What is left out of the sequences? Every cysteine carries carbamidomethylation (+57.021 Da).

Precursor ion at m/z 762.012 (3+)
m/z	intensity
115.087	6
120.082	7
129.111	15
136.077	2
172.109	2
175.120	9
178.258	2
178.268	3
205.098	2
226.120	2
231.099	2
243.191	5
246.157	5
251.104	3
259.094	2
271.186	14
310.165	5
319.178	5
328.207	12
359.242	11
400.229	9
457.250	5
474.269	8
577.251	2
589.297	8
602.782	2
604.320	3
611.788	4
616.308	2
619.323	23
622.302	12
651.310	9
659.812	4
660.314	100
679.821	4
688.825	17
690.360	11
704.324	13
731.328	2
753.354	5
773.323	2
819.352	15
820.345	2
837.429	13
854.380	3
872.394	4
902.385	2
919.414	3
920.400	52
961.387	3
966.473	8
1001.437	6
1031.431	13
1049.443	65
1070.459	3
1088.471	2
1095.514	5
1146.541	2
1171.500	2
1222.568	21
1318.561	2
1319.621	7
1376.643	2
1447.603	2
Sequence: AYGGHGETVESTEEFAPAFER (prob. 0.99)
PTMs: none; Elemental formula: C100H142N26O36; Calculated monoisotopic mass: 2283.0080 Da; Explained intensity: 18%; Backbone bonds with an ion: 11 of 20; Protein match: Acetolactate synthase II, large subunit protein (ilvG, Q2K690); Organism: Rhizobium etli; Residues the ladder does not order: A1-T8, P17-A18, F19-E20
Labelled peaks: 175.12: y1, 226.12: y3^2, 619.32: y5, 310.17: y5^2, 690.36: y6, 837.43: y7, 966.47: y8, 1095.51: y9, 773.32: b8, 872.39: b9, 1001.44: b10, 1088.47: b11, 1318.56: b13, 1447.60: b14, 854.38: b9-H2O, 1070.46: b11-H2O, 1171.50: b12-H2O, 120.08: Imm-F, 136.08: Imm-Y

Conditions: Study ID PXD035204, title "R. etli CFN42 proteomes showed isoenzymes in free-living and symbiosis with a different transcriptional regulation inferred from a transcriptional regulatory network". Derived from Rhizobium etli CFN 42. Cells lysed in urea/CHAPS, reduced, alkylated with IAA, ethanol-precipitated, lysines chemically acetylated, trypsin-digested, SDC removed; nano-LC-MS/MS on Orbitrap, MaxQuant label-free identification. Digestion: trypsin. Note that the data were acquired on LTQ with HCD fragmentation.